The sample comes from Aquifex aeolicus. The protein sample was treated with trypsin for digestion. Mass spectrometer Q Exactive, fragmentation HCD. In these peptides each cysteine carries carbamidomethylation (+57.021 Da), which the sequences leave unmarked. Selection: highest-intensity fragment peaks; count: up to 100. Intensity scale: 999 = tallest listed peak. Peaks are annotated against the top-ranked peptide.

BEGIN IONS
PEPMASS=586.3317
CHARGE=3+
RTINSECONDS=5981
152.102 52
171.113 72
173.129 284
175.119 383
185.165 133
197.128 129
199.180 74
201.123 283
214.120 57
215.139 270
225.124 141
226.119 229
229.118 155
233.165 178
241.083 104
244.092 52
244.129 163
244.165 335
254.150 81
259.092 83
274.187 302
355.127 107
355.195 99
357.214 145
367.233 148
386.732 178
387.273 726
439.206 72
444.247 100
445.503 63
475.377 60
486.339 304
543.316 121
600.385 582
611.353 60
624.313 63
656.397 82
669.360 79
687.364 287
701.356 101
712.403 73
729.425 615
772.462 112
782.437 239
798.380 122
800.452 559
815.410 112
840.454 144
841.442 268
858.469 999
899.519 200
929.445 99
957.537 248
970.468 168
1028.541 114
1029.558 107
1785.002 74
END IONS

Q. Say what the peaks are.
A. 173.129 (int(SL-CO)), 175.119 (y(1)+), 201.123 (int(SL)), 214.120 (int(NV)), 226.119 (b(3)-H2O+), 229.118 (int(VE)), 241.083 (int(EE-H2O)), 244.092 (int(EN)), 244.129 (b(3)+), 259.092 (int(EE)), 274.187 (y(2)+), 357.214 (b(4)+), 387.273 (y(3)+), 444.247 (int(IKDS)), 486.339 (y(4)+), 600.385 (y(5)+), 669.360 (b(7)-H2O+), 687.364 (b(7)+), 712.403 (y(6)-NH3+), 729.425 (y(6)+), 772.462 (a(8)+), 782.437 (b(8)-H2O+), 800.452 (b(8)+), 840.454 (y(7)-H2O+), 841.442 (y(7)-NH3+), 858.469 (y(7)+), 899.519 (b(9)+), 957.537 (y(8)+)

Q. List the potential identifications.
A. GSVIKDSLVEENVIVR [very high]

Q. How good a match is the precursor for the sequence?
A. Since the calculated m/z is 586.3316, the error works out to +0.1 ppm.

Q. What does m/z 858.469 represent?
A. You are looking at y(7)+ at m/z 858.469, which corresponds to the last 7 residues (EENVIVR), charge 1+.

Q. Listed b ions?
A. b3, b4, b7, b8 and b9.

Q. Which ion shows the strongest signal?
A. The ion observed at m/z 858.469 is y(7)+. It represents the last 7 residues (EENVIVR), charge 1+.